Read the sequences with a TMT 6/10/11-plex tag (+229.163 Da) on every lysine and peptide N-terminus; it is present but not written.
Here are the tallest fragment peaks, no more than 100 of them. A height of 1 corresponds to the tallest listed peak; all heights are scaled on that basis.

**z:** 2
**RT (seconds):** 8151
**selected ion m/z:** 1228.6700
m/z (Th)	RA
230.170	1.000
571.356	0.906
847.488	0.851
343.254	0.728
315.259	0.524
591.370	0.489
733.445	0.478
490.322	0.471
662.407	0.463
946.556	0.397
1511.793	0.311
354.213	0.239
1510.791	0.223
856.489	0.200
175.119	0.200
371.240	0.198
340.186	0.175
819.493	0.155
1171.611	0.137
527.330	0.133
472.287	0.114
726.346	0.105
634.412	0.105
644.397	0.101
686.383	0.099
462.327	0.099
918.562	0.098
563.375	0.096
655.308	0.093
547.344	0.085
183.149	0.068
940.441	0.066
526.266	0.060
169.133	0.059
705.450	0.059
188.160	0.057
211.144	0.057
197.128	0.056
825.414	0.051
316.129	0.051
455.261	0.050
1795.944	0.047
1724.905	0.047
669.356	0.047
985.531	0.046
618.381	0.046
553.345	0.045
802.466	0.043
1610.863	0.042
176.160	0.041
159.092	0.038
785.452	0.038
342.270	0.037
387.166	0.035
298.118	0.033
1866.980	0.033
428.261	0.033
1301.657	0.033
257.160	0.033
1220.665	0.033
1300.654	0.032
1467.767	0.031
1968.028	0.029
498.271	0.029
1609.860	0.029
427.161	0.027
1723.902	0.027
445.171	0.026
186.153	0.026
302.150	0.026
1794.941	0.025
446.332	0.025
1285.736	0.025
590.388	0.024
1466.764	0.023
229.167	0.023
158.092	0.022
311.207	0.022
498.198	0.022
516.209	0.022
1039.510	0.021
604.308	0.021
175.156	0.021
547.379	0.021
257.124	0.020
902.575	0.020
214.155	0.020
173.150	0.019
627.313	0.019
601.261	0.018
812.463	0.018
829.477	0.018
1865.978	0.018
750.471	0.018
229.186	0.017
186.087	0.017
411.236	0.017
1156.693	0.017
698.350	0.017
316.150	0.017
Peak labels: 158.092 y1-NH3+, 159.092 imm(W), 169.133 internal VP-CO, 175.119 y1+, 183.149 internal PI-CO, 186.087 internal AN, 197.128 internal VP, 211.144 internal PI, 230.170 intact tag, 257.124 internal AAN, 257.160 y2-NH3+, 298.118 internal EW-H2O, 315.259 a1+, 316.129 internal EW, 316.150 internal DVT, 340.186 internal PIE, 343.254 b1+, 354.213 y3-NH3+, 371.240 y3+, 387.166 internal WEA, 427.161 internal EWE-H2O, 445.171 internal EWE, 455.261 y4-NH3+, 462.327 a2+, 472.287 y4+, 490.322 b2+, 516.209 internal EWEA, 526.266 internal PIEW, 553.345 y5-H2O+, 563.375 a3+, 571.356 y5+, 591.370 b3+, 634.412 a4+, 644.397 b4-H2O+, 655.308 internal PIEWE, 662.407 b4+, 669.356 y6-NH3+, 686.383 y6+, 705.450 a5+, 726.346 internal PIEWEA, 733.445 b5+, 785.452 y7+, 819.493 a6+, 829.477 b6-H2O+, 847.488 b6+, 856.489 y8+, 918.562 a7+, 946.556 b7+, 985.531 y9+, 1156.693 b9+, 1171.611 y10+, 1285.736 b10+, 1300.654 y11+, 1301.657 y11+ isotope, 1510.791 y13+, 1511.793 y13+ isotope, 1609.860 y14+, 1610.863 y14+ isotope, 1723.902 y15+, 1724.905 y15+ isotope, 1794.941 y16+, 1795.944 y16+ isotope, 1865.978 y17+, 1866.980 y17+ isotope, 1968.028 b16-NH3+
Top hit: IFTAANVPIEWEAVDVTPVR, probability 0.99
Modifications: only the fixed ones; Molecular formula: C111[13C]4H179N26[15N]O32; Monoisotopic mass: 2455.3314 Da; Explained intensity: 90%; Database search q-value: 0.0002; Protein match: Probable isocitrate dehydrogenase [NAD] subunit alpha, mitochondrial (Idh3a, Q9VWH4); Location: 69-88; Taxon: Drosophila melanogaster; Residues whose order the peaks leave open: P8-I9, P18-V19

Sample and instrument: Species of origin: Drosophila melanogaster. The sample: run type: fraction series; strain: w1118; material: thorax (skeletal muscle), male; mixed conditions: age 1 week and 8 weeks; fraction: 2. Proteins were cut into peptides with trypsin. Tandem mass spectra were obtained on Orbitrap Fusion by means of HCD fragmentation.